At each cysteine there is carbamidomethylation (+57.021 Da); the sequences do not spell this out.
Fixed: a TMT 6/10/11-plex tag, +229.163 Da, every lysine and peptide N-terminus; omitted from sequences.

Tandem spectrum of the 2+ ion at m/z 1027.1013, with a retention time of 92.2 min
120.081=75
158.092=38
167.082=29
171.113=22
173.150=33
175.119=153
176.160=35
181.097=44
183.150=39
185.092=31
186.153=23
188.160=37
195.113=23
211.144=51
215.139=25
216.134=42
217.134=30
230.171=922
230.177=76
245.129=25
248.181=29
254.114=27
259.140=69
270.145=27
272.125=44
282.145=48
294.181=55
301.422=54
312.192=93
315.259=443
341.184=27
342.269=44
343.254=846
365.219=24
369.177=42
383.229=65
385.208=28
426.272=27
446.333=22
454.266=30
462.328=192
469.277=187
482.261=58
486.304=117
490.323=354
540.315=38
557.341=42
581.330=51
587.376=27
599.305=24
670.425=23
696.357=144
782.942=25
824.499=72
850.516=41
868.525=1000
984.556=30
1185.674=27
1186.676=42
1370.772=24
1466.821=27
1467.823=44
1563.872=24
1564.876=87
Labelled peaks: immonium F = 120.081 | y1-NH3 = 158.092 | PS-H2O internal = 167.082 | y1 = 175.119 | PL-CO internal = 183.150 | PS internal = 185.092 | PP internal = 195.113 | PL internal = 211.144 | TL internal = 215.139 | FP-CO internal = 217.134 | cleaved tag = 230.171 | FP internal = 245.129 | PSS-H2O internal = 254.114 | y2-NH3 = 259.140 | PSS internal = 272.125 | PPS internal = 282.145 | PTL-H2O internal = 294.181 | PTL internal = 312.192 | a1 = 315.259 | b1 = 343.254 | PPSS internal = 369.177 | PTLA internal = 383.229 | PSSL internal = 385.208 | a2 = 462.328 | y4-NH3 = 469.277 | PPSSL internal = 482.261 | y4 = 486.304 | b2 = 490.323 | y5-NH3 = 540.315 | y5 = 557.341 | PPSSLV internal = 581.330 | b3 = 587.376 | PSSLVD internal = 599.305 | y6 = 670.425 | y8-H2O = 850.516 | y8 = 868.525 | b9 = 1185.674 | y14 = 1466.821 | y14 isotope = 1467.823 | y15 = 1563.872
First choice: LFPPSSLVDPTLAPLTR
Conf.: almost certain
Modifications: only the fixed ones; Molecular formula: C93[13C]4H158N21[15N]O26; Calculated monoisotopic mass: 2052.1822 Da; Mass error: +2.8 ppm; Share of listed intensity explained: 84%; Protein: Regulating synaptic membrane exocytosis protein 2 (Rims2, Q9EQZ7); Observed mass: 2052.188 Da; Stretches of unproven order: P4-D9, P10-T11, P14-T16

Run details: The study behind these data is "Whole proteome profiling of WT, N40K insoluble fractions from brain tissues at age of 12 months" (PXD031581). The sample was sourced from Mus musculus. The sample: run type: fraction series; material: hippocampus; time: 12 months of age; extract: RIPA-insoluble fraction (8 M urea, 2% SDS); tmt mix: wild type and N40K transgenic; fraction: 33. The proteins had been digested by trypsin. Mass spectrometer: Q Exactive HF. Fragmentation method: HCD.